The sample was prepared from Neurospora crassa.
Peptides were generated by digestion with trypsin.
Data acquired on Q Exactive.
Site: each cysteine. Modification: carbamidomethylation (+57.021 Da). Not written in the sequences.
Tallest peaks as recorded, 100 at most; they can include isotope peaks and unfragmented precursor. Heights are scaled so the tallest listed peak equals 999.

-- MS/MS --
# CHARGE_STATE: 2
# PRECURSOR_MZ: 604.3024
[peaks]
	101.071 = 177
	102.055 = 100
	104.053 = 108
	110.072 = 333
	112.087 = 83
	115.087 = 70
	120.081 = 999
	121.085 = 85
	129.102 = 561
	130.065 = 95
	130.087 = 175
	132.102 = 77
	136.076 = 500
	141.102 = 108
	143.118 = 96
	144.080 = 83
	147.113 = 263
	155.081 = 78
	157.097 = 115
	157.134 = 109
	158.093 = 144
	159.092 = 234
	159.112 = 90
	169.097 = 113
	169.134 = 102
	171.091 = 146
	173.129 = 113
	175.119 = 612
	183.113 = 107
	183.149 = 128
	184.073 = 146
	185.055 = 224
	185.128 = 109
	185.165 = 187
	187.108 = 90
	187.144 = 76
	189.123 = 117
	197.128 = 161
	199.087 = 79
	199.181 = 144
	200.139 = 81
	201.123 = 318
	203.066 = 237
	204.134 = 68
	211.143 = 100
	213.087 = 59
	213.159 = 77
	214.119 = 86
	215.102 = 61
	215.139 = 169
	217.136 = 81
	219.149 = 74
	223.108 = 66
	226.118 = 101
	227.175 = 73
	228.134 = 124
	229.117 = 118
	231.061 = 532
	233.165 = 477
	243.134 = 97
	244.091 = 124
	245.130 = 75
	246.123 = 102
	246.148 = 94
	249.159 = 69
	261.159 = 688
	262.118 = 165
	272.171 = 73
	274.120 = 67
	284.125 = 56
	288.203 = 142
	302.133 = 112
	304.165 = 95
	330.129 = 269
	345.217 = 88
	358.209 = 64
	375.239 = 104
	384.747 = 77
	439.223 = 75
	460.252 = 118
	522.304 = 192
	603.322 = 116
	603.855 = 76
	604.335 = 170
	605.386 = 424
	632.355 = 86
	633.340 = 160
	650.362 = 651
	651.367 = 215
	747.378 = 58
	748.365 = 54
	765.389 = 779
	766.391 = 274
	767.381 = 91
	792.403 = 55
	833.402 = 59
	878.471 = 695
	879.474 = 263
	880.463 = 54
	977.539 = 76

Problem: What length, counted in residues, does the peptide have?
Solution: 10 amino acid residues.

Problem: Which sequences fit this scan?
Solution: DDVLDQFSLR
Certainty: 0.99
Also possible: none in contention

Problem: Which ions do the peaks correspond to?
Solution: 101.071 (immonium Q), 112.087 (immonium R-NH3), 120.081 (immonium F), 121.085 (immonium F isotope), 158.093 (y1-NH3), 175.119 (y1), 203.066 (a2), 231.061 (b2), 288.203 (y2), 302.133 (a3), 330.129 (b3), 358.209 (y3-NH3), 375.239 (y3), 522.304 (y4), 632.355 (y5-H2O), 633.340 (y5-NH3), 650.362 (y5), 651.367 (y5 isotope), 747.378 (y6-H2O), 748.365 (y6-NH3), 765.389 (y6), 766.391 (y6 isotope), 878.471 (y7), 879.474 (y7 isotope), 977.539 (y8)

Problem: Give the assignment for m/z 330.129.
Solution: The m/z 330.129 peak is b3, meaning the first 3 residues (DDV), charge 1+.

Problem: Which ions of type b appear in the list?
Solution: b2 and b3.